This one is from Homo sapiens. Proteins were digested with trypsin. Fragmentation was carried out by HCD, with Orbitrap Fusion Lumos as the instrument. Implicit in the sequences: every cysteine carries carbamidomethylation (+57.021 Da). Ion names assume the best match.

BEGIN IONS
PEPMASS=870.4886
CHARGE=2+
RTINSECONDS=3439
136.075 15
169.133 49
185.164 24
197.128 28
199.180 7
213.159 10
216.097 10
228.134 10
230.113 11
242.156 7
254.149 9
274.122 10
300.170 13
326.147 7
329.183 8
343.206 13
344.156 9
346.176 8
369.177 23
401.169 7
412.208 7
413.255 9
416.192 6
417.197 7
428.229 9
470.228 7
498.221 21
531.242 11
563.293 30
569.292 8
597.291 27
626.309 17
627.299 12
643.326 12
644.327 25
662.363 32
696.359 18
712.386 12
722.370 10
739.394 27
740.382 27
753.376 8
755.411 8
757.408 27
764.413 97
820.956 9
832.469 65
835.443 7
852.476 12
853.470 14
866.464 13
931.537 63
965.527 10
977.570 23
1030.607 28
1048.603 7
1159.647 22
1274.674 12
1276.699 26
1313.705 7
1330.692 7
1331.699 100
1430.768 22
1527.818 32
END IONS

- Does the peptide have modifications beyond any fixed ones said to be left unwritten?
  Affirmative: a heavy SILAC label on K17.

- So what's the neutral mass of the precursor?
  1738.963 Da = 2 × (m/z − 1.00728).

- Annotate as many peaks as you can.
  242.156 -> y2 +SK[Label:13C(6)15N(2)], 343.206 -> y3 +T, 563.293 -> y5 +GY, 662.363 -> y6 +V, 832.469 -> y8 +GI, 931.537 -> y9 +V, 1030.607 -> y10 +V, 1159.647 -> y11 +E, 1274.674 -> y12 +D, 1331.699 -> y13 +G, 1430.768 -> y14 +V, 1527.818 -> y15 +P, 764.413 -> y15(2+), 820.956 -> y16(2+) +L, 213.159 -> b2 +VL, 965.527 -> b10, 755.411 -> y15-H2O(2+), 185.164 -> a2, 169.133 -> internal-PV-CO, 197.128 -> internal-PV, 254.149 -> internal-PVG, 369.177 -> internal-PVGD, 401.169 -> internal-VGDE, 498.221 -> internal-PVGDE, 597.291 -> internal-PVGDEV, 136.075 -> imm(Y)

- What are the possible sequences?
  VLPVGDEVVGIVGYTSK[Label:13C(6)15N(2)] - high, 99%

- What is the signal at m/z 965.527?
  Ion b10 is the peak at m/z 965.527: the first 10 residues (VLPVGDEVVG), charge 1+.